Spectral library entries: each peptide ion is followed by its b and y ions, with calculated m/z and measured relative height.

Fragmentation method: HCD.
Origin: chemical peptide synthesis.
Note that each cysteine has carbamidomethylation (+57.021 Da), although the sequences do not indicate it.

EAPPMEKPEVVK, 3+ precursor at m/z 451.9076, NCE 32
147.113;23 y1
201.087;5 b2
246.181;12 y2
286.176;10 y5(2+)
345.250;6 y3
350.224;2 y6(2+)
414.745;2 y7(2+)
474.292;3 y4
480.265;16 y8(2+)
528.792;100 y9(2+)
571.345;29 y5
577.318;42 y10(2+)
699.440;9 y6
828.483;18 y7
959.523;11 y8
1056.576;6 y9

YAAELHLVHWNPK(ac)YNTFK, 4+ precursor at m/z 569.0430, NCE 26
147.113;6 y1
235.108;20 b2
294.181;3 y2
306.145;3 b3
395.229;2 y3
445.560;13 b11(3+)
470.250;57 y7(2+)
509.272;6 y4
517.775;8 b9(2+)
575.967;3 y13(3+)
613.662;11 y14(3+)
620.311;3 y9(2+)
656.676;8 y15(3+)
667.836;22 b11(2+)
672.335;23 y5
680.355;81 y16(3+)
688.841;7 y10(2+)
704.034;100 y17(3+)
716.362;8 b12(2+)
738.375;6 y11(2+)
794.917;10 y12(2+)
801.415;3 b13(2+)
842.441;4 y6
863.447;16 y13(2+)
897.483;3 b8
919.989;8 y14(2+)
939.493;44 y7
1034.542;2 b9
1053.536;7 y8